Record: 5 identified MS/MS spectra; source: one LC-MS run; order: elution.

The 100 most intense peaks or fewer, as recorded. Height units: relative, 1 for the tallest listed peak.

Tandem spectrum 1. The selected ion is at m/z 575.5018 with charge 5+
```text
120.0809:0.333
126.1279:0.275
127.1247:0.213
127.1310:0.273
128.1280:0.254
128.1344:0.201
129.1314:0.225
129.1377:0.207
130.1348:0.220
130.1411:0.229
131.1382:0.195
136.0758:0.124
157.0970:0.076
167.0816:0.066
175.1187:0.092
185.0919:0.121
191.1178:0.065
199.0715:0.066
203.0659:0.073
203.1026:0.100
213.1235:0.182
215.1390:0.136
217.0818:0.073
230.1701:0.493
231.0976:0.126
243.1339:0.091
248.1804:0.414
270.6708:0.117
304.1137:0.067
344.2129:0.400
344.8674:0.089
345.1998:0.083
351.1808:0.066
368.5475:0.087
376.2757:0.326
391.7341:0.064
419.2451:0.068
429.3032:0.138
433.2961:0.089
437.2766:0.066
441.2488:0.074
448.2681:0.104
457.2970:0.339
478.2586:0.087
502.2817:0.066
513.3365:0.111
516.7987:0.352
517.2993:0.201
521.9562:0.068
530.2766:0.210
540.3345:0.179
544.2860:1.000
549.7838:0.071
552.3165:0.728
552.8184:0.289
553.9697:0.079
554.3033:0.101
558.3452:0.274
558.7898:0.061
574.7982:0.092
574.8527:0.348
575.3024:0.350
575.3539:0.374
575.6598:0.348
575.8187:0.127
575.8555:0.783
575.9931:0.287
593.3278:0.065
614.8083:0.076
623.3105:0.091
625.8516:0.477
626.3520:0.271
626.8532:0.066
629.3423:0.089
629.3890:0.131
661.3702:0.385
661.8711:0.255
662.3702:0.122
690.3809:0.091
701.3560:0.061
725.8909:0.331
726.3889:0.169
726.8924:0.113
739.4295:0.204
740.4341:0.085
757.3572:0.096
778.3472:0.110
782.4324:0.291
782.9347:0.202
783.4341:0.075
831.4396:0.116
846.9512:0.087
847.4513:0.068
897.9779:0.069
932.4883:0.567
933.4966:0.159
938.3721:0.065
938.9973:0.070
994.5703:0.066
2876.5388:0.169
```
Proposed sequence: (+229.16)-NLTASDM(+15.99)TTELEAFAHRPEHK(+229.16) with an M+1 precursor [fairly high]
Share of listed intensity explained: 60%; Organism: Homo sapiens
Fragment assignments:
y7++	552.3165
intact tag	230.1701
y8++	625.8516
b1	344.2129
y9++	661.3702
y6++	516.7987
precursor^5	575.3024
b2	457.2970
imm(F)	120.0809
y10++	725.8909
y1	376.2757
y11++	782.4324
y7++ 13C	552.8184
reporter ion	126.1279
b3	558.3452
reporter ion	127.1310
y8++ 13C	626.3520
y9++ 13C	661.8711
reporter ion	128.1280
reporter ion	130.1411
reporter ion	129.1314
reporter ion	130.1348
reporter ion	127.1247
reporter ion	129.1377
y4	739.4295
y11++ 13C	782.9347
reporter ion	128.1344
y6++ 13C	517.2993
reporter ion	131.1382
b3-H2O	540.3345
y10++ 13C	726.3889
a2	429.3032
internal LT	215.1390
internal TE	231.0976
y9++ 13C2	662.3702
internal TT-H2O	185.0919
b6	831.4396
y10++ 13C2	726.8924
y2	513.3365
y5++	448.2681
internal TT	203.1026
internal EL	243.1339
y6+++	344.8674
y7+++	368.5475
y12++	846.9512
y4 13C	740.4341
y6+++ 13C	345.1998
y11++ 13C2	783.4341
y9+++	441.2488
internal SD	203.0659
y14-H2O++	938.9973
y12++ 13C	847.4513
y11+++	521.9562
y8++ 13C2	626.8532

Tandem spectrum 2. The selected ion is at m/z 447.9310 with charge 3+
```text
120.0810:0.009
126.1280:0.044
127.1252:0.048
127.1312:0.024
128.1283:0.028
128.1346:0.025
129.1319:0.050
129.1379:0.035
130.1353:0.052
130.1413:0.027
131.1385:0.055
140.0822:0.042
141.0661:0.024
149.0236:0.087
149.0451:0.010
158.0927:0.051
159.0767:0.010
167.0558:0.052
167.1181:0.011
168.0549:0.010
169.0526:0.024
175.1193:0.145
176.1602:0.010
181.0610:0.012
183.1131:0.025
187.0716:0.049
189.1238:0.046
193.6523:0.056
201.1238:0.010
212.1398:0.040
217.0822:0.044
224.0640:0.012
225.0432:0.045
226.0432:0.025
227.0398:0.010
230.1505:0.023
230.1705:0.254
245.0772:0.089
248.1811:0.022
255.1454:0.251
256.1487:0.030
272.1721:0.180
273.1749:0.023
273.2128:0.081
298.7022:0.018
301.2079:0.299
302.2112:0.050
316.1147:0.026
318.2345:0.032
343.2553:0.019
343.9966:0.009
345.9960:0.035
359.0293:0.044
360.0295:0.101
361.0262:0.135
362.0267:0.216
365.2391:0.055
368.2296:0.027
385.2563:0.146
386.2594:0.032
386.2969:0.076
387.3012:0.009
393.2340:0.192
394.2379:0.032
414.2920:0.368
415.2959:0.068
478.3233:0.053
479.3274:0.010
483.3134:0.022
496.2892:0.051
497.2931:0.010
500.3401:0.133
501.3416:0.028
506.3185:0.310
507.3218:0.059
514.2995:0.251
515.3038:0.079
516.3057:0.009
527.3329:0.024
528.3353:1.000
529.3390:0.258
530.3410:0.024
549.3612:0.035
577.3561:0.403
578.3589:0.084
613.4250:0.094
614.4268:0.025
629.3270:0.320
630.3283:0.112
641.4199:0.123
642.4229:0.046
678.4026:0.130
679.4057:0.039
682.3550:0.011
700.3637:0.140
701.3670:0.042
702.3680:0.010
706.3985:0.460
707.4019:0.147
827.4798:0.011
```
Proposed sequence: (+229.16)-AINIADELPR with an M+1 precursor [high]
Share of listed intensity explained: 63%; Organism: Homo sapiens
Fragment assignments:
b3	528.3353
b2	414.2920
y5	629.3270
b1	301.2079
b3 13C	529.3390
intact tag	230.1705
y4	514.2995
y2-NH3	255.1454
y2	272.1721
y3	385.2563
y1	175.1193
y6	700.3637
a3	500.3401
b4	641.4199
y5 13C	630.3283
a4	613.4250
internal DE	245.0772
a1	273.2128
y4 13C	515.3038
a2	386.2969
b2 13C	415.2959
reporter ion	131.1385
reporter ion	130.1353
y4-H2O	496.2892
y1-NH3	158.0927
reporter ion	129.1319
b1 13C	302.2112
internal AD	187.0716
reporter ion	127.1252
b4 13C	642.4229
internal DE-CO	217.0822
reporter ion	126.1280
y6 13C	701.3670
reporter ion	129.1379
y3 13C	386.2594
y2-NH3 13C	256.1487
reporter ion	128.1283
a3 13C	501.3416
y3-NH3	368.2296
reporter ion	130.1413
internal ADE	316.1147
reporter ion	128.1346
a4 13C	614.4268
b3 13C2	530.3410
reporter ion	127.1312
y2 13C	273.1749
y6-H2O	682.3550
b6	827.4798
y4-H2O 13C	497.2931
y6 13C2	702.3680
internal AD-CO	159.0767
a2 13C	387.3012
y4 13C2	516.3057

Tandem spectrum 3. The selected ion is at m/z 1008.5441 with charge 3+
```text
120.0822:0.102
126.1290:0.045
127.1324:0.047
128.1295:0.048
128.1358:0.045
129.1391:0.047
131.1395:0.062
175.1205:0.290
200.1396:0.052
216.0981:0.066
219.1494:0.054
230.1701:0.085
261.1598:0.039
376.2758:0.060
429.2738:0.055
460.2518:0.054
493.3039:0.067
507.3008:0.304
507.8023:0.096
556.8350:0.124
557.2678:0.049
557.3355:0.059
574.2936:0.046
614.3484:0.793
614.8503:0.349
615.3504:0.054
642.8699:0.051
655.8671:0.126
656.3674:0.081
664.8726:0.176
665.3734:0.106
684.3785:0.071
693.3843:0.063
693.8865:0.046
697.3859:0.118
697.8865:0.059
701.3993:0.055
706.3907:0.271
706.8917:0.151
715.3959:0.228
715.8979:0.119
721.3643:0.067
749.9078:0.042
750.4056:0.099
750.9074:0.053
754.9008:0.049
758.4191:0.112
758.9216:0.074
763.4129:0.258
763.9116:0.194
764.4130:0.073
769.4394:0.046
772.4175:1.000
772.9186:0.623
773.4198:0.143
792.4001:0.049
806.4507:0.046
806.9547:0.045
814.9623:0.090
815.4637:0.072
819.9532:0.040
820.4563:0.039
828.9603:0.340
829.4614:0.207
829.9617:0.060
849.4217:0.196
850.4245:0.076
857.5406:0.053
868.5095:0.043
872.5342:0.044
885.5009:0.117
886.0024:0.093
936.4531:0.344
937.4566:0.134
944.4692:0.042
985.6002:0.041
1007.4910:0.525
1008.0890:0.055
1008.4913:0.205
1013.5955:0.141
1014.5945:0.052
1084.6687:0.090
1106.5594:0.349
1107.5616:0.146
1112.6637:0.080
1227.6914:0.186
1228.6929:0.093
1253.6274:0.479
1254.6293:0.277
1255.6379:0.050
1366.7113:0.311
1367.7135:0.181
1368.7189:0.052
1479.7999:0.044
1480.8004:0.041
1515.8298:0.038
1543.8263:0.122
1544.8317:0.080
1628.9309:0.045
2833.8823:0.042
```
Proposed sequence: (+229.16)-LRGETVQVDTTNILFVASGAFNGLDR with an M+1 precursor [high]
Share of listed intensity explained: 82%; Organism: Homo sapiens
Fragment assignments:
b12++	772.4175
b9++	614.3484
b12++ 13C	772.9186
y12	1253.6274
b9++ 13C	614.8503
y11	1106.5594
y9	936.4531
b13++	828.9603
y13	1366.7113
b7++	507.3008
y1	175.1205
y12 13C	1254.6293
b11-H2O++	706.3907
b12-H2O++	763.4129
b11++	715.3959
b13++ 13C	829.4614
y8	849.4217
b12-H2O++ 13C	763.9116
b9	1227.6914
y13 13C	1367.7135
b10++	664.8726
b11-H2O++ 13C	706.8917
y11 13C	1107.5616
b12++ 13C2	773.4198
b7	1013.5955
y9 13C	937.4566
b10-H2O++	655.8671
b8++	556.8350
b12	1543.8263
b11++ 13C	715.8979
b14++	885.5009
b10++ 13C	665.3734
imm(F)	120.0822
b7++ 13C	507.8023
b9 13C	1228.6929
b14++ 13C	886.0024
a8	1084.6687
intact tag	230.1701
b10-H2O++ 13C	656.3674
b8	1112.6637
b12 13C	1544.8317
y8 13C	850.4245
b12-H2O++ 13C2	764.4130
y6	721.3643
internal TN	216.0981
reporter ion	131.1395
b13++ 13C2	829.9617
b8++ 13C	557.3355
b9++ 13C2	615.3504
y4	460.2518
b7 13C	1014.5945
y13 13C2	1368.7189
y12 13C2	1255.6379
y5-NH3	557.2678
y7	792.4001
reporter ion	128.1295
reporter ion	129.1391
reporter ion	127.1324
y5	574.2936
b5-NH3	769.4394
reporter ion	126.1290
reporter ion	128.1358
y14	1479.7999
b6-NH3	868.5095
a7	985.6002
y14 13C	1480.8004
b13-H2O++	819.9532
internal LF	261.1598
b13-H2O++ 13C	820.4563
a12	1515.8298

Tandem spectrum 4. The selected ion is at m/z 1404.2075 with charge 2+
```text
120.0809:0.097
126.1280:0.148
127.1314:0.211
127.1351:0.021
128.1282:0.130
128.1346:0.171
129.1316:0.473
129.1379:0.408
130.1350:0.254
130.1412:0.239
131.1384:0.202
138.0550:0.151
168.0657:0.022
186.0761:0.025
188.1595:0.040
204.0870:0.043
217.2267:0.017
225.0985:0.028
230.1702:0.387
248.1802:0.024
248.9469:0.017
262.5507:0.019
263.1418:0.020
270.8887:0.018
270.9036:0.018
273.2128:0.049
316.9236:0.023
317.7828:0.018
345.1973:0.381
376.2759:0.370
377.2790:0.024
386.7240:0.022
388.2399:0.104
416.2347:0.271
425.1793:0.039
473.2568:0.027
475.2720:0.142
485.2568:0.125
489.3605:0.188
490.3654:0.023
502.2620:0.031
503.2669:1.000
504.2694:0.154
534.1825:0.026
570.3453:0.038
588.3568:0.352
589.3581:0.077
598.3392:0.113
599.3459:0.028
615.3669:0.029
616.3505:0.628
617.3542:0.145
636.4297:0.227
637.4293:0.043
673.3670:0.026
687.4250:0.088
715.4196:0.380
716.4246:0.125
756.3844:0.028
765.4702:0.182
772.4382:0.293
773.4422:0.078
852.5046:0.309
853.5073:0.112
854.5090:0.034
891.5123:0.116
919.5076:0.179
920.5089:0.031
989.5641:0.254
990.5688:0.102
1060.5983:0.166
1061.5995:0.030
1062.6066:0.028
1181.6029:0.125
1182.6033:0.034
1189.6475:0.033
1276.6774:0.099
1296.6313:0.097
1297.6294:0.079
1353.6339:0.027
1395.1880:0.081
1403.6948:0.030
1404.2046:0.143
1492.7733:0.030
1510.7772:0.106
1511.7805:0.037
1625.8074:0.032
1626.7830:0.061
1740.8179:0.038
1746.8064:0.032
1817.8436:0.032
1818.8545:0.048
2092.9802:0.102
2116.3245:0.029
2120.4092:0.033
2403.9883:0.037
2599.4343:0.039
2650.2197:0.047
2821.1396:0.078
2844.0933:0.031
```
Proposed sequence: (+229.16)-DASIVGFFDDSFSEAHSEFLK(+229.16) with an M+1 precursor [high]
Share of listed intensity explained: 90%; Organism: Homo sapiens
Fragment assignments:
b3	503.2669
b4	616.3505
reporter ion	129.1316
reporter ion	129.1379
intact tag	230.1702
b1	345.1973
b5	715.4196
y1	376.2759
a4	588.3568
y5	852.5046
b6	772.4382
b2	416.2347
y6	989.5641
reporter ion	130.1350
reporter ion	130.1412
y3	636.4297
reporter ion	127.1314
reporter ion	131.1384
y2	489.3605
y4	765.4702
b7	919.5076
reporter ion	128.1346
y7	1060.5983
b3 13C	504.2694
reporter ion	126.1280
b4 13C	617.3542
precursor++ 13C	1404.2046
a3	475.2720
reporter ion	128.1282
b9	1181.6029
b5 13C	716.4246
b3-H2O	485.2568
a7	891.5123
b4-H2O	598.3392
y5 13C	853.5073
y11	1510.7772
a2	388.2399
y6 13C	990.5688
y9	1276.6774
b10	1296.6313
imm(F)	120.0809
a5	687.4250
precursor-NH3++	1395.1880
b10 13C	1297.6294
b6 13C	773.4422
a4 13C	589.3581
b15 13C	1818.8545
y3 13C	637.4293
internal SEAH	425.1793
y13	1740.8179
y11 13C	1511.7805
y5 13C2	854.5090
b9 13C	1182.6033
y8	1189.6475
b14	1746.8064
b15	1817.8436
y12	1625.8074
b7 13C	920.5089
y11-H2O	1492.7733
precursor++	1403.6948
y7 13C	1061.5995
y7 13C2	1062.6066
b4-H2O 13C	599.3459
internal HS	225.0985
y1 13C	377.2790
y2 13C	490.3654
reporter ion	127.1351

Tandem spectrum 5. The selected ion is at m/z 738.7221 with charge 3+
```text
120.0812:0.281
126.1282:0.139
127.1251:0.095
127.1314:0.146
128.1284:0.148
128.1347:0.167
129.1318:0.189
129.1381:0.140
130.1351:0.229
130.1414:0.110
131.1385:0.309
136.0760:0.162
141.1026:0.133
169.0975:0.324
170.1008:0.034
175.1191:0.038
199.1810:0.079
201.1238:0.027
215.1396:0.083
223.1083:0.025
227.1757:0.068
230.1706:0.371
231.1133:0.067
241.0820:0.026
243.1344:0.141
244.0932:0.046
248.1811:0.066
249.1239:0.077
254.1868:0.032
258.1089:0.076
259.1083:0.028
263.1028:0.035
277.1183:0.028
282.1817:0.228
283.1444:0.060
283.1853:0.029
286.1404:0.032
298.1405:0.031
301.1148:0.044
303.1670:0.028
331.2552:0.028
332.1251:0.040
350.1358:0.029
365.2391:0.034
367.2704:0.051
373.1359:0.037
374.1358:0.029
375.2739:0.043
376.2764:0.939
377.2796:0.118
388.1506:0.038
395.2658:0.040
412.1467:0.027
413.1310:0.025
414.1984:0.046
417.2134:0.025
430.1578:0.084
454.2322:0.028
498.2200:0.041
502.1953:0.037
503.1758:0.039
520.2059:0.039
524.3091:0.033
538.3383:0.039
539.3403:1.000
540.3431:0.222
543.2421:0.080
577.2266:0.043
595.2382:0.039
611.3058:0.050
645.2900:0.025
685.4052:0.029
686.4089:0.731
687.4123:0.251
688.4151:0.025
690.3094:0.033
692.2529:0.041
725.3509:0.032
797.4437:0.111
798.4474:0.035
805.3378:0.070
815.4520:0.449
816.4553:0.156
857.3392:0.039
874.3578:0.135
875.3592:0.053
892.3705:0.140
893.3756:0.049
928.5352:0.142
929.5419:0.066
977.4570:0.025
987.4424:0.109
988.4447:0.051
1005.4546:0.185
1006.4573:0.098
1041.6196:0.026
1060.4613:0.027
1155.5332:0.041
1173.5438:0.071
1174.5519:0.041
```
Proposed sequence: IGDQEFDSLPALLEFYK(+229.16) [high]
Share of listed intensity explained: 89%; Organism: Homo sapiens
Fragment assignments:
y2	539.3403
y1	376.2764
y3	686.4089
y4	815.4520
intact tag	230.1706
internal PA	169.0975
reporter ion	131.1385
imm(F)	120.0812
y3 13C	687.4123
reporter ion	130.1351
internal LPA	282.1817
y2 13C	540.3431
reporter ion	129.1318
b9	1005.4546
reporter ion	128.1347
imm(Y)	136.0760
y4 13C	816.4553
reporter ion	128.1284
reporter ion	127.1314
y5	928.5352
internal LE	243.1344
b8	892.3705
reporter ion	129.1381
reporter ion	126.1282
b8-H2O	874.3578
internal PA-CO	141.1026
y1 13C	377.2796
y4-H2O	797.4437
reporter ion	130.1414
b9-H2O	987.4424
b9 13C	1006.4573
reporter ion	127.1251
internal GDQE	430.1578
internal LE-CO	215.1396
b5	543.2421
internal LL-CO	199.1810
internal EF-CO	249.1239
internal QE	258.1089
b11	1173.5438
b7	805.3378
internal LL	227.1757
y5 13C	929.5419
b8-H2O 13C	875.3592
b9-H2O 13C	988.4447
b8 13C	893.3756
internal DQ	244.0932
b4	414.1984
internal GDQ	301.1148
b11 13C	1174.5519
b11-H2O	1155.5332
internal FDS-H2O	332.1251
internal LPAL	395.2658
internal DQEF	520.2059
internal DQE	373.1359
internal FD	263.1028
y4-H2O 13C	798.4474
internal PA 13C	170.1008
internal PALLE	524.3091
b6	690.3094
b3	286.1404
internal LPA 13C	283.1853
internal FDS	350.1358
internal EF-H2O	259.1083
internal EF	277.1183
internal SL	201.1238
y6	1041.6196
y3 13C2	688.4151
a9	977.4570

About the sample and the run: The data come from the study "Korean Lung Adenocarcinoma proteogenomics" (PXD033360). The sample was prepared from Homo sapiens. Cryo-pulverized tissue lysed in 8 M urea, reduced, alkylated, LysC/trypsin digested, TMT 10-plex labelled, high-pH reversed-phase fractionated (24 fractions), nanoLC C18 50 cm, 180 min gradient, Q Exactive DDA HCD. Conditions of this sample: material: lung tissue; clinical group: never-smoker lung adenocarcinoma without EGFR or ALK alteration; extract: tryptic peptides, high-pH reversed-phase fraction, global proteome; fraction: 12. The digestion used trypsin. Setup: Q Exactive, HCD.